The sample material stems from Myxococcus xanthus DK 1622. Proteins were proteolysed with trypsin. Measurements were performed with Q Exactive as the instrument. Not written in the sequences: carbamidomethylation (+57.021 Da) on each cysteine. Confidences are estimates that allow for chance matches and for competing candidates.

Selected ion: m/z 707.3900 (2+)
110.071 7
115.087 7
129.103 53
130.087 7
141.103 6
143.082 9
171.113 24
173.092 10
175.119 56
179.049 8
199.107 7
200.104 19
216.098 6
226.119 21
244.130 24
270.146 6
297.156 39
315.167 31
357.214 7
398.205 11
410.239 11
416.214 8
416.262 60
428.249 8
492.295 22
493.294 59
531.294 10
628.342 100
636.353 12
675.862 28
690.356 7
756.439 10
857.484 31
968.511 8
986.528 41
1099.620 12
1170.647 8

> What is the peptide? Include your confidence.
AATALETKPDGLAR (confident)

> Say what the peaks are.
[(115.09, "a2"), (143.08, "b2"), (171.11, "int GL"), (173.09, "int AT"), (175.12, "y1"), (226.12, "b3-H2O"), (244.13, "b3"), (297.16, "b4-H2O"), (315.17, "b4"), (357.21, "int ATAL"), (398.21, "int KPDG"), (410.24, "b5-H2O"), (416.26, "y4"), (428.25, "b5"), (531.29, "y5"), (628.34, "y6"), (636.35, "y12^2"), (756.44, "y7"), (857.48, "y8"), (968.51, "y9-H2O"), (986.53, "y9"), (1099.62, "y10"), (1170.65, "y11")]

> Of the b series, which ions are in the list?
b2, b3, b4 and b5.

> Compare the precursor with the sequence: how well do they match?
The theoretical value, m/z 707.3884, yields a relative error of +2.2 ppm.

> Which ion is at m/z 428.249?
m/z 428.249 corresponds to b5, i.e. the first 5 residues (AATAL), charge 1+.

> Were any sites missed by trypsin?
Count: 0.